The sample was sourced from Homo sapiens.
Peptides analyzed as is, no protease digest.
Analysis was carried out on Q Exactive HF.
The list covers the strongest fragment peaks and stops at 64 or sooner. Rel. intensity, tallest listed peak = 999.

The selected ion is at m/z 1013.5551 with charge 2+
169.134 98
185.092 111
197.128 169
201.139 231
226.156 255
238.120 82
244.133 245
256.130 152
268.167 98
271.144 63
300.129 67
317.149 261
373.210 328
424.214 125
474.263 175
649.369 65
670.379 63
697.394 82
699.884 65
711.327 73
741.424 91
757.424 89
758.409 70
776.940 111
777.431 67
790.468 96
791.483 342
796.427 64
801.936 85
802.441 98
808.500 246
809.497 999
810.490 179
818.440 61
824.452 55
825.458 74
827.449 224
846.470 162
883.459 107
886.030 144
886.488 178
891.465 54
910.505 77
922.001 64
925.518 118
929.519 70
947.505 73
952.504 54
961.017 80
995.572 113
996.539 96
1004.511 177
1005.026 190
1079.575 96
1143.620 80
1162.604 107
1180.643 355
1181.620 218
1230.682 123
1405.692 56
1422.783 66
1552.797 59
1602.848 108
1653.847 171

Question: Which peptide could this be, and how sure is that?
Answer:
1) SPAPAPKFSPVTPKFTPVAS (prob. 0.99)

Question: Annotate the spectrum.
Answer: 1180.64: b12; 373.21: y4; 827.45: b16++; 1005.03: p-NH3++; 474.26: y5; 846.47: y8; 256.13: b3; 424.21: b5; 1230.68: y12; 925.52: b18++; 185.09: b2; 776.94: b15++; 883.46: b9; 1162.60: b12-H2O; 268.17: internal PVA; 802.44: y15++ 13C; 1079.58: b11; 801.94: y15++; 238.12: b3-H2O; 1143.62: y11; 961.02: b19++; 947.51: y9; 929.52: y9-H2O; 649.37: b7; 796.43: b8; 818.44: b16-H2O++; 952.50: b19-NH3++

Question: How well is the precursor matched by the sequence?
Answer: The mass error is +1.1 ppm, as the calculated m/z is 1013.5540.

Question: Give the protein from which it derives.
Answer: Zyxin (ZYX, Q15942), residues 259 to 278.